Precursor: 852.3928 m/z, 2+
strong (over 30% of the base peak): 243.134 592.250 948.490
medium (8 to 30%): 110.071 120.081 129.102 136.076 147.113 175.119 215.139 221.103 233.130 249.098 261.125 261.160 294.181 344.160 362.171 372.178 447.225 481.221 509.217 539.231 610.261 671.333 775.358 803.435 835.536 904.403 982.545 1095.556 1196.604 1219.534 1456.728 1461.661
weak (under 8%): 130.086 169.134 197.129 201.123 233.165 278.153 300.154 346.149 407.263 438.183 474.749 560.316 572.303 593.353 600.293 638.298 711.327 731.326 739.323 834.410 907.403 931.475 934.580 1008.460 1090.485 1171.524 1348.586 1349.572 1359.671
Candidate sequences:
1. IELEEWEHVTC[Carbamidomethyl]MK - high
Mods: carbamidomethylation on C11
Calculated monoisotopic mass: 1702.7695 Da
Bonds covered: 11 of 12
Taxon: Mus musculus
Precursor neutral mass: 1702.771 Da
Peaks accounted for:
243.134  b(2)+
215.139  a(2)+
129.102  y(1)-H2O+
110.071  Imm-H
775.358  y(6)+
147.113  y(1)+
539.231  y(4)+
610.261  y(9)++
261.125  y(2)-NH3+
904.403  y(7)+
1461.661  y(11)+
372.178  internal ELE
1219.534  y(9)+
1090.485  y(8)+
438.183  y(3)+
130.086  y(1)-NH3+
278.153  y(2)+
1348.586  y(10)+
731.326  y(11)++
638.298  y(5)+

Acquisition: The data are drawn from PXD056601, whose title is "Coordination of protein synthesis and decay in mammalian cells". Organism: Mus musculus. The protein sample was treated with trypsin for digestion. Fragmentation: HCD; instrument: Orbitrap Exploris 480.